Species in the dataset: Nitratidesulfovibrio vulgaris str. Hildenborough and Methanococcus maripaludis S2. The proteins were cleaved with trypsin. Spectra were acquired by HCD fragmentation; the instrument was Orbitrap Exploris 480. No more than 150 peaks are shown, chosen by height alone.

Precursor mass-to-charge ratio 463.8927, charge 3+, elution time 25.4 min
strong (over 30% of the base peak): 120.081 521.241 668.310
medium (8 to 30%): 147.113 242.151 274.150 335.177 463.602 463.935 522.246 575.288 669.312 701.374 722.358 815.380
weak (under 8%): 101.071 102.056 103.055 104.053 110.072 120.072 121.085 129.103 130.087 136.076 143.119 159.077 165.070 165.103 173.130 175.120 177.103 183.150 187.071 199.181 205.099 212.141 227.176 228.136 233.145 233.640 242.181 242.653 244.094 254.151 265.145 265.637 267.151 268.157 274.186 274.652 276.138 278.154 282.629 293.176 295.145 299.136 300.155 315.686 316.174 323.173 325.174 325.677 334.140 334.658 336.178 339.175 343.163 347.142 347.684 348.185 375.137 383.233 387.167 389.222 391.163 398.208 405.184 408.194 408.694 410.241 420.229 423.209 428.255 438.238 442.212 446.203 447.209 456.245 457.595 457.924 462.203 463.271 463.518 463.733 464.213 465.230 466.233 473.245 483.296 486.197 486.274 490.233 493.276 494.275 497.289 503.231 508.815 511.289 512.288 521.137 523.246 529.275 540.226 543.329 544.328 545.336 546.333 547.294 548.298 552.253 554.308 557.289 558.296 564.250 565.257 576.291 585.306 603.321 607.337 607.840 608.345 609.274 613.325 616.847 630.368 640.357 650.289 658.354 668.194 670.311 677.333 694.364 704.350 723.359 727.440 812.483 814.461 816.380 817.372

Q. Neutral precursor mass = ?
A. First m/z − 1.00728, then × 3: 1388.656 Da.

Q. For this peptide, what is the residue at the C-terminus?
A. Residue: lysine (K).

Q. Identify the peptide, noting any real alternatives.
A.
- M(ox)KEGIFFGEGMK 99%

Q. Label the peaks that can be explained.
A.
ion	m/z
imm(E)	102.06
imm(M)	104.05
imm(F)	120.08
imm(F) isotope	121.09
y1-18	129.10
y1-17	130.09
y1	147.11
int. EG-28	159.08
int. FG-28	177.10
int. EG	187.07
int. FG	205.10
b2-64	212.14
int. GEG	244.09
int. FF-28	267.15
int. FF-28 isotope	268.16
b2	276.14
y2	278.15
int. FF	295.15
int. EGI	300.16
int. FGE	334.14
y6^2	334.66
y3	335.18
y3 isotope	336.18
int. GEGM	375.14
b3-18	387.17
int. FGEG	391.16
b4-64	398.21
b3	405.18
y7^2	408.19
y7^2 isotope	408.69
int. KEGI	428.26
b4	462.20
y5-18	503.23
b5-64	511.29
y5	521.24
y5 isotope	522.25
y5 2nd isotope	523.25
a5	547.29
a5 isotope	548.30
b5	575.29
b5 isotope	576.29
b6-64	658.35
y6	668.31
y6 isotope	669.31
y6 2nd isotope	670.31
a6	694.36
b6-18	704.35
b6	722.36
b6 isotope	723.36
y7	815.38
y7 isotope	816.38

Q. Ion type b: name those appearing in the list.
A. b2, b3, b4, b5 and b6.

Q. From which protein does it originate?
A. Carboxymuconolactone decarboxylase-like domain-containing protein (MMP1156, Q6LY37, Methanococcus maripaludis), residues 1 to 12.